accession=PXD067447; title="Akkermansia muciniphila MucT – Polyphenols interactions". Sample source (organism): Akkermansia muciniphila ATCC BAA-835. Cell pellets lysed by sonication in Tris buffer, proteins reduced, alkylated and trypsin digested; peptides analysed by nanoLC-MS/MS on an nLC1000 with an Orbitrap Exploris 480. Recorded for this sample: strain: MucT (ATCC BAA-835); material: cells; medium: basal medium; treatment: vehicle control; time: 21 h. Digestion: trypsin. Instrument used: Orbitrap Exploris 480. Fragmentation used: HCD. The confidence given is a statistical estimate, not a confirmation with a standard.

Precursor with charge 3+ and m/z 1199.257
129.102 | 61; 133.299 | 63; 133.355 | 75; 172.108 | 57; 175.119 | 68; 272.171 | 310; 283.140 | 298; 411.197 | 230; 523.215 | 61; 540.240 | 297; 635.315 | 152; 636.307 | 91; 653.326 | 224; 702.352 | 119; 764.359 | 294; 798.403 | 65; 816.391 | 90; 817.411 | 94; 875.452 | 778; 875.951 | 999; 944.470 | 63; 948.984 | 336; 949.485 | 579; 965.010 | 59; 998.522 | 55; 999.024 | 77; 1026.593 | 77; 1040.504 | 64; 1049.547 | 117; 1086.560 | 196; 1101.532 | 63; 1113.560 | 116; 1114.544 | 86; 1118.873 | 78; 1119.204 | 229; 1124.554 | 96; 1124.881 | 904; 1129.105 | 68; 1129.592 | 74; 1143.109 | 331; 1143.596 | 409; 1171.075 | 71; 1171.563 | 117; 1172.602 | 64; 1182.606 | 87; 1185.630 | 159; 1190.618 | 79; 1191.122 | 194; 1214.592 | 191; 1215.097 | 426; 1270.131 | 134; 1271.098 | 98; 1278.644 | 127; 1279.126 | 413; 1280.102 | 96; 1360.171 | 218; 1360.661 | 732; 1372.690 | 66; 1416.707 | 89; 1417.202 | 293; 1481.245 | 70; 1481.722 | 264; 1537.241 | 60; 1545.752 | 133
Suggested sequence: (-17.03)-QLPGQQELYQSDETVFPGPPRWLESTEVEPR
P(correct): 90%
Alternative assignments: none found
PTMs: cyclisation to pyroglutamate on the N-terminus
Intensity explained: 55%
Cleavages seen: 15 of 30
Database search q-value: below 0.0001
Organism: Akkermansia muciniphila
Order taken from the database: Q1-L2, P3-Q6, E13-T14, P17-G18, P19-E24, S25-E29
Fragment assignments: 175.119 [y1] | 272.171 [y2] | 817.411 [y7] | 798.403 [y13^2] | 875.452 [y15^2] | 948.984 [y16^2] | 998.522 [y17^2] | 1113.560 [y19^2] | 1171.075 [y20^2] | 1214.592 [y21^2] | 1278.644 [y22^2] | 1360.171 [y23^2] | 1416.707 [y24^2] | 1481.245 [y25^2] | 1124.554 [y29^3] | 635.315 [b6] | 764.359 [b7] | 1040.504 [b9] | 1481.722 [y12-NH3] | 1270.131 [y22-NH3^2] | 283.140 [int(PGQ)] | 411.197 [int(PGQQ)] | 540.240 [int(PGQQE)] | 653.326 [int(PGQQEL)] | 875.951 [y15^2 M+1] | 949.485 [y16^2 M+1] | 999.024 [y17^2 M+1] | 1215.097 [y21^2 M+1] | 1417.202 [y24^2 M+1]